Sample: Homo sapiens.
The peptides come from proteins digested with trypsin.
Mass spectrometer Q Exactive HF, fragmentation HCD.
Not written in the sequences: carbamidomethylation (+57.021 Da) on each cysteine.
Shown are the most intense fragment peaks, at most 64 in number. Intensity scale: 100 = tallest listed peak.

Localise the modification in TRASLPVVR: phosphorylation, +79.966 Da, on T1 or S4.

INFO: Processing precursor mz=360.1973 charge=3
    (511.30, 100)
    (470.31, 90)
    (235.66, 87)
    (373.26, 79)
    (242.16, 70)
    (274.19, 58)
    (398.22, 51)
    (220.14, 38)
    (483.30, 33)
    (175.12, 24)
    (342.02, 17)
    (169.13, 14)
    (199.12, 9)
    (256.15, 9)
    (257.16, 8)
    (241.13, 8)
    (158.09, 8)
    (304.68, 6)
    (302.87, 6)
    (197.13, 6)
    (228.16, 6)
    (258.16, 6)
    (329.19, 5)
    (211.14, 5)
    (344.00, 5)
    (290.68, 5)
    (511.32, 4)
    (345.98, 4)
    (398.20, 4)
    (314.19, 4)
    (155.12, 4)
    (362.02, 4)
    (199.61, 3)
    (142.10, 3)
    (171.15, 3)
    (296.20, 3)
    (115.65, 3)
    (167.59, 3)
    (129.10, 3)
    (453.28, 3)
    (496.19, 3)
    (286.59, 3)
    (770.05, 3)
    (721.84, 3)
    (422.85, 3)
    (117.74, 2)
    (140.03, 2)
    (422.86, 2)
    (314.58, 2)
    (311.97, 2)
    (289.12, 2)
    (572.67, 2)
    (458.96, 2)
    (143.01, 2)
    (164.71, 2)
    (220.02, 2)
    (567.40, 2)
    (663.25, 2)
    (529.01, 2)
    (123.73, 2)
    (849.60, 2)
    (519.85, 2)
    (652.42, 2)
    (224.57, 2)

Position of the modification: S4. Written out: TRAS[Phospho]LPVVR. Compatible with b2 at 258.16 and b3 at 329.19: S4. Not compatible: T1.

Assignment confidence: firm, 99%
Matched peaks: y1 +R at 175.12 | y2 +V at 274.19 | y3 +V at 373.26 | y4 +P at 470.31 | y4++ at 235.66 | b2 +TR at 258.16 | b3 +A at 329.19 | b4 +S[Phospho] at 496.19 | y1-NH3 at 158.09 | y2-NH3 at 257.16 | y4-NH3 at 453.28 | y6-H3PO4 at 652.42 | b2-NH3 at 241.13 | b4-H3PO4 at 398.22 | b4-H3PO4++ at 199.61 | b5-H3PO4 at 511.30 | b5-H3PO4++ at 256.15 | b6-H3PO4++ at 304.68 | internal-PV-CO at 169.13 | internal-PV at 197.13 | internal-PVV at 296.20